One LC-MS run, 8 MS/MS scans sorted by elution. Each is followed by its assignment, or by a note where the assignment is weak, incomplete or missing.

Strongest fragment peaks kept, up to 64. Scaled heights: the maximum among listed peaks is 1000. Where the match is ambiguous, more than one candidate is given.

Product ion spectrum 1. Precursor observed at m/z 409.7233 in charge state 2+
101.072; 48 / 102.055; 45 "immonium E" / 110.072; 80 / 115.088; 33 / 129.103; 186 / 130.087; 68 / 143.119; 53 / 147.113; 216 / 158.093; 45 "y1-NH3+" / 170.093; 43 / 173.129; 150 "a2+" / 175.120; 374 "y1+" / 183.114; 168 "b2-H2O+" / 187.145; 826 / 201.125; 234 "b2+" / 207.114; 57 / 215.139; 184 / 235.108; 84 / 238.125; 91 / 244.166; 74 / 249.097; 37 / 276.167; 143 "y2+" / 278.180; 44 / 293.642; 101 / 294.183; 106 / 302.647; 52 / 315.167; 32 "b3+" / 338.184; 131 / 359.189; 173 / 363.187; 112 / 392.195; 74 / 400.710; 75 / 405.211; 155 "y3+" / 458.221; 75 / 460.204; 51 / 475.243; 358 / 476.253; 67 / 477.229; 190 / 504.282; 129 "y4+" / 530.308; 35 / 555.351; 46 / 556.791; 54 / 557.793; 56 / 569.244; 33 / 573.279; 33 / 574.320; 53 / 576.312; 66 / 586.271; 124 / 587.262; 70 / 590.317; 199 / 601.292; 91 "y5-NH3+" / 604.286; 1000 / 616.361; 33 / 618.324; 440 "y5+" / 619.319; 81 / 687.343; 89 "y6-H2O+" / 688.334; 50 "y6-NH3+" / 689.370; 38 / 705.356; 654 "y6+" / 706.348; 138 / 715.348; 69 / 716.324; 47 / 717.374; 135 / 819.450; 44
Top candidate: LSNVETR, probability 50%; else ISNVETR, probability 50%
Mass alone cannot separate the I and L versions.

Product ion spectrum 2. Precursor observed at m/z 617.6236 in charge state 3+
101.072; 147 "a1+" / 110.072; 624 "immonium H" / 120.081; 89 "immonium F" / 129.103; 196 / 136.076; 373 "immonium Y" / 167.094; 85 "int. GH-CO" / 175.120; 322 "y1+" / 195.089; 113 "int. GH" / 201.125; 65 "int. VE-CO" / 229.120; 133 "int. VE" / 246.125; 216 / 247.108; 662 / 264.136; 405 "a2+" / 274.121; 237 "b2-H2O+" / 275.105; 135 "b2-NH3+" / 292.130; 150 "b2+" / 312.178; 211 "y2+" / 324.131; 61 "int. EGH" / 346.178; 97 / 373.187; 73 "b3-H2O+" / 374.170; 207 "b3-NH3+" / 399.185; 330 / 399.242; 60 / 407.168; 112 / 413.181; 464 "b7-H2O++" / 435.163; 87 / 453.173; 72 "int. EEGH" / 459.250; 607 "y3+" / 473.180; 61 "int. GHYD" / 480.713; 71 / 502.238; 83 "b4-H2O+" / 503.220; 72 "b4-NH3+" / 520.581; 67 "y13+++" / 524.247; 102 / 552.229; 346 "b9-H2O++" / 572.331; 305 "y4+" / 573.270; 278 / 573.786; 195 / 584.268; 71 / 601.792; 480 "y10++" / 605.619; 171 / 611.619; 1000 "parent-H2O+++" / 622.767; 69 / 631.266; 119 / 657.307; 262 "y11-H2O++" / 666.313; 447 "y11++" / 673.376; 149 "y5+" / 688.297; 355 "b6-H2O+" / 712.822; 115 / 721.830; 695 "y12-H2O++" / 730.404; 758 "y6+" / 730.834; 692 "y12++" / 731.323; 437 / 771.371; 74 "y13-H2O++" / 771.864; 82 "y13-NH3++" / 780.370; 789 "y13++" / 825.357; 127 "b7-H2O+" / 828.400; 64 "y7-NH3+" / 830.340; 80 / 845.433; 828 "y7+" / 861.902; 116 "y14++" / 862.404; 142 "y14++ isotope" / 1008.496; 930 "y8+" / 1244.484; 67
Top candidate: QYVEEGHYDGTIFHR, probability 99%
Chemical formula: C83H115N23O26; Cleavages seen: 13 of 14; Protein: Peptidyl-prolyl cis-trans isomerase (ppiB-2, Q72AW7); Residues: 29-43; Order not shown by the fragments: G6-H7

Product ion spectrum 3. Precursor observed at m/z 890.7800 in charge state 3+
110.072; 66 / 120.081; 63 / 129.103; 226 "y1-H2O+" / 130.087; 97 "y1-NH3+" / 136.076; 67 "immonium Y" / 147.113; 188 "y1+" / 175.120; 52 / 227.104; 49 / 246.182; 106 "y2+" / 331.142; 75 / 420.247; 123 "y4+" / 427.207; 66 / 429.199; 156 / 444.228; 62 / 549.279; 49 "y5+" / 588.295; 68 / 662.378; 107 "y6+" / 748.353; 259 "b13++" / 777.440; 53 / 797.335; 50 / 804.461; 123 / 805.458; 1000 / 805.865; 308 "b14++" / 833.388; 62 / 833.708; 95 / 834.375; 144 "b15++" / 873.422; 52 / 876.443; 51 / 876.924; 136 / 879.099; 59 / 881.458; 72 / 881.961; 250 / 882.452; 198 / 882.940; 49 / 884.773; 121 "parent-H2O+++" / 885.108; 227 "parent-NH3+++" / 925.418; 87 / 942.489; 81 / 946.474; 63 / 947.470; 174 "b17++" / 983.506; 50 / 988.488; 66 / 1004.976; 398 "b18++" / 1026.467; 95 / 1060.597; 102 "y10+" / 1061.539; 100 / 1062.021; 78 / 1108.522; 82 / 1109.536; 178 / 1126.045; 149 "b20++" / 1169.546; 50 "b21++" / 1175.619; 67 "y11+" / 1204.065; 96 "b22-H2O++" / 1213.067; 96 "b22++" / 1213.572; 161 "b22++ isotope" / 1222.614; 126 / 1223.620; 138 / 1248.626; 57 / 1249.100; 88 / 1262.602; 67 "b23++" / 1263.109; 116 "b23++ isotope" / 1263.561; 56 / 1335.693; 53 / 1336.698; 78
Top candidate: GYRAEEAYRNLGDDGLIDLESSVK, probability 90%
Chemical formula: C114H180N32O42; Cleavages seen: 10 of 23; Protein: DNA-directed RNA polymerase subunit beta (rpoB1, Q6LXI9); Residues: 267-290; Order not shown by the fragments: G1-D13

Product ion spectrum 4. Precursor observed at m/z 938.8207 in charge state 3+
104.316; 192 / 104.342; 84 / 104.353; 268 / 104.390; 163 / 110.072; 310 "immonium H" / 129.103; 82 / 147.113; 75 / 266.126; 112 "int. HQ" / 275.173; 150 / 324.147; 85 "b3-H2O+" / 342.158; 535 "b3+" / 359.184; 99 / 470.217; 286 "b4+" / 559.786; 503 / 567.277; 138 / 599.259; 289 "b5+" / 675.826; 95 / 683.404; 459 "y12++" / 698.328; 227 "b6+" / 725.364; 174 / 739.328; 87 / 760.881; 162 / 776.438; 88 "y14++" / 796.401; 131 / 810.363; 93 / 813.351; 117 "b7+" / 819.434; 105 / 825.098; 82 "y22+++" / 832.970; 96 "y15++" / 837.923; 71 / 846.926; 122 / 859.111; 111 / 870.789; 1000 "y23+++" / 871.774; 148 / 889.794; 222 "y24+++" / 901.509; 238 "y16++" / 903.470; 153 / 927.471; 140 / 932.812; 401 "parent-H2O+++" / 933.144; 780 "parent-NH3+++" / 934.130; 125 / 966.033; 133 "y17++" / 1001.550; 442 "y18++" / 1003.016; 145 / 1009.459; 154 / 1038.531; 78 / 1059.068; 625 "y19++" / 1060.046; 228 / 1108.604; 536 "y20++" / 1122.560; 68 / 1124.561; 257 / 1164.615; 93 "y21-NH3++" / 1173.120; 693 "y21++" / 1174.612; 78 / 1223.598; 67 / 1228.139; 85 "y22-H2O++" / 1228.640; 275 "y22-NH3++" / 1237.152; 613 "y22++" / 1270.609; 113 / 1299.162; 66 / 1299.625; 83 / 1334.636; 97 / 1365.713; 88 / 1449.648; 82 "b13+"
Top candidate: FGHQEVDAEHLADALVRQEQGLVPR, probability 90%
Chemical formula: C122H192N38O39; Cleavages seen: 12 of 24; Protein: Chaperone protein ClpB (clpB, Q72AW6); Residues: 24-48; Order not shown by the fragments: A12-D13, A14-R25

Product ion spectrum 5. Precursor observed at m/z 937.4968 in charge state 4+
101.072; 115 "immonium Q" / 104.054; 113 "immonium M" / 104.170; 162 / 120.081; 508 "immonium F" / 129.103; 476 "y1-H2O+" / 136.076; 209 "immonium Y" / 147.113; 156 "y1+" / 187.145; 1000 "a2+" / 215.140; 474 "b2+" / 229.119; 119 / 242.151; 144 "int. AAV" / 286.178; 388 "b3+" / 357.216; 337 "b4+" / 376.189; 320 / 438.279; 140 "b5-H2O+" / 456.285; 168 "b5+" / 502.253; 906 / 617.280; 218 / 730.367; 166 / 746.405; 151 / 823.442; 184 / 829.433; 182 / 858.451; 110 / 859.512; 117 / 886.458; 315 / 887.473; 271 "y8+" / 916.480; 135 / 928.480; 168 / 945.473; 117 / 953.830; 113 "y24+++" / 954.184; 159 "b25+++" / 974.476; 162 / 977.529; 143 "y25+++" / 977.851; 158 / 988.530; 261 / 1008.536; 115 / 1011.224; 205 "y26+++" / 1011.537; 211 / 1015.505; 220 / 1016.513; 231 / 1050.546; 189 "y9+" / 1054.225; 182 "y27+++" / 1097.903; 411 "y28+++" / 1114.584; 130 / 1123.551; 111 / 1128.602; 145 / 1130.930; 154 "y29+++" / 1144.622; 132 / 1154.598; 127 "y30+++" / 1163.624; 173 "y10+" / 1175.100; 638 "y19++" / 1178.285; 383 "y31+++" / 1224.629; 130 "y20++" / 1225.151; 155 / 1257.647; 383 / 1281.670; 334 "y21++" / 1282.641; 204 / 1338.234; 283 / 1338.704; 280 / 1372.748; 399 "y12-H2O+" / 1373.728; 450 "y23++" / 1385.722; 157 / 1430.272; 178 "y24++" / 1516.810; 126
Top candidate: TIAAVMETALALNVPEHRYEFQVLYGMAEPVRK, probability 90%
Chemical formula: C169H268N44O48S2; Cleavages seen: 16 of 32; Protein: L-glutamate gamma-semialdehyde dehydrogenase (putA, Q725V6); Residues: 365-397; Order not shown by the fragments: T1-I2, A11-L12, P15-V23, G26-R32

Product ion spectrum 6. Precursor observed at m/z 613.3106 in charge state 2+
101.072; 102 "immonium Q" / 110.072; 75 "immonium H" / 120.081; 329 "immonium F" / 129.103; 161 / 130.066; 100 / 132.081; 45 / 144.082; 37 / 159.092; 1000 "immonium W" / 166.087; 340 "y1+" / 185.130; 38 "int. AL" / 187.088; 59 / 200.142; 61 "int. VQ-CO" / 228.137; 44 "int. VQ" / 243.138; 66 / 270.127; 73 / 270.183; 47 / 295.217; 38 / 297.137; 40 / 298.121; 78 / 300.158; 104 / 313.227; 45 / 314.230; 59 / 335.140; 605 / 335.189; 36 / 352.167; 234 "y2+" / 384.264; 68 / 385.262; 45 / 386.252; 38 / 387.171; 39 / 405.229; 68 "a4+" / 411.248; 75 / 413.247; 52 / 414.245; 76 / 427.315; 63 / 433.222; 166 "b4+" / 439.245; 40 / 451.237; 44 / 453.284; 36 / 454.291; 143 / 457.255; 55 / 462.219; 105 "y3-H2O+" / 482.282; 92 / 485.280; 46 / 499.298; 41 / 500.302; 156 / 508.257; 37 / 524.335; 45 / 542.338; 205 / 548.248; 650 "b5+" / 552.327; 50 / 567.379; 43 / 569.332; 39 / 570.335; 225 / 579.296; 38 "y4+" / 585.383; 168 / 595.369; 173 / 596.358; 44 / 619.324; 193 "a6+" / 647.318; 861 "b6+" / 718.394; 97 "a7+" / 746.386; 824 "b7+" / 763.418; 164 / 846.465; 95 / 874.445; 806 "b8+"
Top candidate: [Gln->pyro-Glu]-QALHDVVQWF, probability 99%
Chemical formula: C59H80N14O15; Cleavages seen: 6 of 9; Protein: Nitroreductase family protein (DVU_3136, Q726H2); Residues: 209-218; Order not shown by the fragments: Q1-H4

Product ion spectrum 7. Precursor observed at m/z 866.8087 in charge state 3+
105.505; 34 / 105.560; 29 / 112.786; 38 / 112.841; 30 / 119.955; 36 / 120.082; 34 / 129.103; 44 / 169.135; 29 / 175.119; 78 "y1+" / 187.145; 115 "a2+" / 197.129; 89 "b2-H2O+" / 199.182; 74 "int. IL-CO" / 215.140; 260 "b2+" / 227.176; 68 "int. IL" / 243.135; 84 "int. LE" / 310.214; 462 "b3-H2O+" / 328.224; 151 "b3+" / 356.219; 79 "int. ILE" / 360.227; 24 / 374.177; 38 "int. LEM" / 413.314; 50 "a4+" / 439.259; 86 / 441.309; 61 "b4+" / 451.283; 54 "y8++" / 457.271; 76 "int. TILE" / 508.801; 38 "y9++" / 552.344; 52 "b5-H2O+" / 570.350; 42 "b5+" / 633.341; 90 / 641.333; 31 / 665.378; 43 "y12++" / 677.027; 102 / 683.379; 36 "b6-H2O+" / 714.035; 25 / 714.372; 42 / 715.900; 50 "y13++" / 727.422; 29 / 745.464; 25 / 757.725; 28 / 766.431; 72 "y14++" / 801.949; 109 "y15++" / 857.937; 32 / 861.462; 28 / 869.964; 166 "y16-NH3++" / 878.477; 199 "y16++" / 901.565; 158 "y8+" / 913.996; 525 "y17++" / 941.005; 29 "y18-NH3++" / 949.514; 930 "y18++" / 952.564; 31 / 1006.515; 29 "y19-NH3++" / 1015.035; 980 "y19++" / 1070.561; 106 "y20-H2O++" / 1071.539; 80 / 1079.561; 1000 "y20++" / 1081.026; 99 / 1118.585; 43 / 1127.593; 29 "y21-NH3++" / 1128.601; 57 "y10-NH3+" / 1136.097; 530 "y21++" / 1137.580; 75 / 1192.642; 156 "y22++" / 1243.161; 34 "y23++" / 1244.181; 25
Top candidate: LTILEMAAH[Oxidation]ATTAIEDATTALIRR, probability 99%
Chemical formula: C111H192N32O37S; Cleavages seen: 15 of 23; Protein: Phosphate-specific transport system accessory protein PhoU (phoU, Q72D45); Residues: 14-37; Order not shown by the fragments: A13-E15, A17-R23

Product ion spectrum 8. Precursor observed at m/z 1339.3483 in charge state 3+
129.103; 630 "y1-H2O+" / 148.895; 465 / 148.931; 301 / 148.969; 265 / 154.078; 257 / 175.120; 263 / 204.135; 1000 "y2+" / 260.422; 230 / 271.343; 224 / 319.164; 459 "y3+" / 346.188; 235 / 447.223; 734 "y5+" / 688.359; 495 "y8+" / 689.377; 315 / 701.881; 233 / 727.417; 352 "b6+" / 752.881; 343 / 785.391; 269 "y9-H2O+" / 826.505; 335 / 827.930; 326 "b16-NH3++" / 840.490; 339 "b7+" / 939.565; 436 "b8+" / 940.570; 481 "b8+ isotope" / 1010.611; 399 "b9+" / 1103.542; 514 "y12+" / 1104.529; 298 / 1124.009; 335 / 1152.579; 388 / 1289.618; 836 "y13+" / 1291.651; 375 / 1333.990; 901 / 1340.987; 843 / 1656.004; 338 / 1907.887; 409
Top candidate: LRTQIDIVASESLSGTVYFEMGDTIWGKDDGALGADGK, probability 90%
Chemical formula: C175H275N45O61S; Cleavages seen: 10 of 37; Protein: Porin (DVU_0799, Q72DY0); Residues: 63-100; Order not shown by the fragments: L1-D6, S10-I25, G27-D30, G31-L33, G34-A35, G37-K38

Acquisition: Organisms in this study: Nitratidesulfovibrio vulgaris str. Hildenborough and Methanococcus maripaludis S2. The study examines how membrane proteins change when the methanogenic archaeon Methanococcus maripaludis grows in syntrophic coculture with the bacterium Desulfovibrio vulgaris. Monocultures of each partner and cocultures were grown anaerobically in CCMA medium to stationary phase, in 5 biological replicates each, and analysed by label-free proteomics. Recorded for this sample: material: whole cells; medium: CCMA medium, anaerobic, 37 °C; time: stationary phase. For digestion, trypsin was used. The spectra come from Orbitrap Exploris 480, and fragmentation was by HCD.